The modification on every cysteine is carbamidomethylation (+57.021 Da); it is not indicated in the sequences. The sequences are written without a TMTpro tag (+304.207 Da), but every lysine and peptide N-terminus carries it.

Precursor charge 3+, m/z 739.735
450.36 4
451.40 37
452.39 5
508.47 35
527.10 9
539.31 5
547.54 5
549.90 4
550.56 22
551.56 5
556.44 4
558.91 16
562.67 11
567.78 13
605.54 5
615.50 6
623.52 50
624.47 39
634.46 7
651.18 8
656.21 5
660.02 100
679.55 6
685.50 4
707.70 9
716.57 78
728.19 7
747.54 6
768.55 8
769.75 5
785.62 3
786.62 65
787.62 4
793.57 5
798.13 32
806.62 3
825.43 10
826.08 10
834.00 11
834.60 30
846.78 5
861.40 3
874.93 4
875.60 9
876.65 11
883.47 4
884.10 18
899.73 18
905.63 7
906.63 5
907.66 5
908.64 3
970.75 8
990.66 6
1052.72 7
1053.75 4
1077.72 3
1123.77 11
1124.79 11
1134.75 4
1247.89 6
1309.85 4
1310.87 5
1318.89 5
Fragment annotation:
451.40,y1 +K
508.47,y2 +G
623.52,y3 +D
786.62,y4 +Y
899.73,y5 +L
970.75,y6 +A
634.46,b3 +EAE
747.54,b4 +L
876.65,b5 +E
990.66,b6 +N
1077.72,b7 +S
1134.75,b8 +G
567.78,b8^2
1247.89,b9 +L
1318.89,b10 +A
660.02,b10^2
716.57,b11^2 +L
798.13,b12^2 +Y
768.55,y4-18
1123.77,y8-17
558.91,b8-18^2
615.50,b9-18^2
651.18,b10-18^2
707.70,b11-18^2
452.39,y1 13C
787.62,y4 13C
Peptide call: EAELENSGLALYDGK, 0.99
Elemental formula: C85[13C]14H159N19[15N]4O33
Monoisotopic mass: 2216.1822 Da
Intensity explained: 64%
Bond coverage: 12 of 14
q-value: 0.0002
From protein: Zinc finger CCHC domain-containing protein 8 (ZCCHC8, Q6NZY4)
Residues the ladder does not order: E1-E3

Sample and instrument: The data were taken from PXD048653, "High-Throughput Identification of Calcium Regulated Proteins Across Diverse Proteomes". Organism of origin: Homo sapiens. Recorded for this sample: strain: HEK293T; material: cell lysate, soluble fraction after heating; treatment: thermal gradient 42-62 °C (PISA). enzyme=trypsin. Acquired on Orbitrap Eclipse with CID. MS2 resolution: low (0.5 m/z tolerance).